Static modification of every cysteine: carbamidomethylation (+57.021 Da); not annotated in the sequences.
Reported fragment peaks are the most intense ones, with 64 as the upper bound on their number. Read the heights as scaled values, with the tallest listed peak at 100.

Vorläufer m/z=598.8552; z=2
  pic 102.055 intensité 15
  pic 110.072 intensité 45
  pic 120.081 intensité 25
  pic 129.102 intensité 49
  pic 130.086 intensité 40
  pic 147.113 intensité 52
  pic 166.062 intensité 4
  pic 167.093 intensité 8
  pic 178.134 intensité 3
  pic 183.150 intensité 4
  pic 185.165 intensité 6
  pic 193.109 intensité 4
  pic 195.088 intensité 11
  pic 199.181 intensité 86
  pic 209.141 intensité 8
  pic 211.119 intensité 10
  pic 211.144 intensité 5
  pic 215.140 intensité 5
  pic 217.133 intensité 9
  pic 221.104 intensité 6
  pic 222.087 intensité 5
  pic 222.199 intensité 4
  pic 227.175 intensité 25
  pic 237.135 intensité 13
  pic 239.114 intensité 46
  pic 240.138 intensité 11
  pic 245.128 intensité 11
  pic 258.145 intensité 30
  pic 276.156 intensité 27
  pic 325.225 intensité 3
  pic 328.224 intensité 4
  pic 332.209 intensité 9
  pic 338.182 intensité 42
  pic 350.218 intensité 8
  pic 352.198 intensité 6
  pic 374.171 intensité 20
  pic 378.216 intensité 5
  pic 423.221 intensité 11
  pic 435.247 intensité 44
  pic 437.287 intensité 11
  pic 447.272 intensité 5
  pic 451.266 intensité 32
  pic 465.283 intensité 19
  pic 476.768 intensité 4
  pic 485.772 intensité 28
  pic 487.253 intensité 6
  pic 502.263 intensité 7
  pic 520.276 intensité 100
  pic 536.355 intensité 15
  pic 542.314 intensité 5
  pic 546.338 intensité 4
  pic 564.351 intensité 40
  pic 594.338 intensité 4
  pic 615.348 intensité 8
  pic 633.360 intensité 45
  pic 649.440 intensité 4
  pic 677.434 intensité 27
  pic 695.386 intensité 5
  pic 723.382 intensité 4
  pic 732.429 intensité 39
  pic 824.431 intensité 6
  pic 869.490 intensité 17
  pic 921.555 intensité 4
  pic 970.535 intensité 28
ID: LITHVLPFEK
ID confidence: 0.99
Lower-ranked matches: none in contention
Modified residues: none; Molecular formula: C58H93N13O14; Monoisotopic mass: 1195.6965 Da; Mass error: -0.5 ppm; Cleavages seen: 9 of 9; Precursor neutral mass: 1195.696 Da; Stretches of unproven order: none
Fragment ions: Imm-E = 102.055, Imm-H = 110.072, Imm-F = 120.081, y1-H2O = 129.102, y1-NH3 = 130.086, y1 = 147.113, internal LP-CO = 183.150, a2 = 199.181, internal HV-CO = 209.141, internal TH-CO = 211.119, internal LP = 211.144, internal IT = 215.140, internal PF-CO = 217.133, internal TH-H2O = 221.104, b2 = 227.175, internal HV = 237.135, internal TH = 239.114, internal PF = 245.128, y2-H2O = 258.145, y2 = 276.156, b3 = 328.224, internal THV = 338.182, internal HVL = 350.218, internal ITH = 352.198, internal PFE = 374.171, y3 = 423.221, y7^2 = 435.247, a4 = 437.287, b4-H2O = 447.272, internal ITHV = 451.266, b4 = 465.283, y8-H2O^2 = 476.768, y8^2 = 485.772, internal LPFE = 487.253, y4-H2O = 502.263, y4 = 520.276, a5 = 536.355, y9^2 = 542.314, b5-H2O = 546.338, b5 = 564.351, y5-H2O = 615.348, y5 = 633.360, a6 = 649.440, b6 = 677.434, y6 = 732.429, y7 = 869.490, b8 = 921.555, y8 = 970.535

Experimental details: In terms of species, the sample is from Homo sapiens. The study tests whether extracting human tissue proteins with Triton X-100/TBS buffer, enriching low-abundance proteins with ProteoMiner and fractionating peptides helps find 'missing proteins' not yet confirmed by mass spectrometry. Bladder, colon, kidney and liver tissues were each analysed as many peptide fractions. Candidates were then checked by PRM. Sample conditions: material: liver tissue; method: LC-MS/MS, Q Exactive HF. Peptides were fragmented with HCD.